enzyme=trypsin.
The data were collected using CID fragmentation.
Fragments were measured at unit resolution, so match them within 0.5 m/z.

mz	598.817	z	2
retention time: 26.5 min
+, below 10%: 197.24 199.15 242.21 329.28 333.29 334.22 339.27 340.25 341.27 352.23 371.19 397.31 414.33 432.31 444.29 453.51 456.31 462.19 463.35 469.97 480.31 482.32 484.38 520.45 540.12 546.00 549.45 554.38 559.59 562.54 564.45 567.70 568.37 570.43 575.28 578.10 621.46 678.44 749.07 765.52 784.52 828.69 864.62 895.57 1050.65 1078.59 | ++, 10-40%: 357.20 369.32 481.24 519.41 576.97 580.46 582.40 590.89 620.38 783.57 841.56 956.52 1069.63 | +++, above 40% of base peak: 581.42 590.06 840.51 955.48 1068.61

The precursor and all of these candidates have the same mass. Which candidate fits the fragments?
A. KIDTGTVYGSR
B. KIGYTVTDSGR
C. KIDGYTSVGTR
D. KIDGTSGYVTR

C, sequence KIDGYTSVGTR. Matched b and y fragment ions: 8 for A, 4 for B, 16 for C and 8 for D.

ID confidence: 99%
Assignments:
b2 242.21
a3 329.28
y3 333.29
b3-H2O 339.27
b3-NH3 340.25
b3 357.20
b4-NH3 397.31
y4 432.31
y5 519.41
y5 M+1 520.45
a5 549.45
prec-H2O++ 590.06
y6 620.38
y6 M+1 621.46
b6 678.44
y7 783.57
y7 M+1 784.52
y8 840.51
y8 M+1 841.56
b8 864.62
y9 955.48
y9 M+1 956.52
y10-H2O 1050.65
y10 1068.61
y10 M+1 1069.63